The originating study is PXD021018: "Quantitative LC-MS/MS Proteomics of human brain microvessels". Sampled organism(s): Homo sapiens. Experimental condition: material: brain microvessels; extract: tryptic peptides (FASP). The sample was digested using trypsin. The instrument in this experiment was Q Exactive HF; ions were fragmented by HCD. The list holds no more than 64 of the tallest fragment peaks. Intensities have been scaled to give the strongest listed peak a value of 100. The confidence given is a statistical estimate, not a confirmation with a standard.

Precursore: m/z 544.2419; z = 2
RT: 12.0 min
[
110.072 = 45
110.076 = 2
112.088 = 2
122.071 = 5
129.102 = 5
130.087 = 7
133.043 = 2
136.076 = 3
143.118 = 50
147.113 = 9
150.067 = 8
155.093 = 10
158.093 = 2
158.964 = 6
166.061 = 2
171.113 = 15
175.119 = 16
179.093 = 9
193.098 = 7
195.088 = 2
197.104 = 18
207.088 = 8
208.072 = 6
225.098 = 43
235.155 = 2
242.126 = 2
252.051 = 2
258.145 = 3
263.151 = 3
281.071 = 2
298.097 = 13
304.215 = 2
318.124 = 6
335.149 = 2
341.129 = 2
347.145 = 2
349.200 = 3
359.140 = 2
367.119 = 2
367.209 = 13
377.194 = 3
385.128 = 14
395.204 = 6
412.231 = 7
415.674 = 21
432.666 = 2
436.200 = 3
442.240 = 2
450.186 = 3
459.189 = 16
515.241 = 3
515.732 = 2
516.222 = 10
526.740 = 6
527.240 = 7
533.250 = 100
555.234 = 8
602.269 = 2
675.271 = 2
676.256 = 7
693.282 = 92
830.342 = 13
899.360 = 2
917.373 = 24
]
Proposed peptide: GISHC[Carbamidomethyl]PTC[Carbamidomethyl]R - 99%
Mods: carbamidomethylation on C5 and carbamidomethylation on C8 | Molecular formula: C42H70N16O14S2 | Precursor error: -0.6 ppm | Explained intensity: 84% | Cleavages seen: 8 of 8 | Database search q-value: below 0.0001 | Source protein: Basement membrane-specific heparan sulfate proteoglycan core protein (HSPG2, P98160) | Protein positions: 3841-3849 | Protein's organism: Homo sapiens | Specificity: one end was not made by the enzyme
Fragment assignments:
imm(H)	110.072
imm(R-NH3)	112.088
imm(C(cam))	133.043
a2	143.118
y1-NH3	158.093
b2	171.113
y1	175.119
internal SH-CO	197.104
internal SH-H2O	207.088
internal SH	225.098
b3	258.145
internal HC[Carbamidomethyl]	298.097
y2-NH3	318.124
y2	335.149
internal C[Carbamidomethyl]PT-H2O	341.129
y5(2+)	347.145
internal C[Carbamidomethyl]PT	359.140
internal SHC[Carbamidomethyl]-H2O	367.119
a4	367.209
b4-H2O	377.194
internal SHC[Carbamidomethyl]	385.128
b4	395.204
y6(2+)	415.674
y3	436.200
y7-H2O(2+)	450.186
y7(2+)	459.189
y4-H2O	515.241
y8(2+)	515.732
y4-NH3	516.222
a5	527.240
y4	533.250
b5	555.234
y5-H2O	675.271
y5-NH3	676.256
y5	693.282
y6	830.342
y7-H2O	899.360
y7	917.373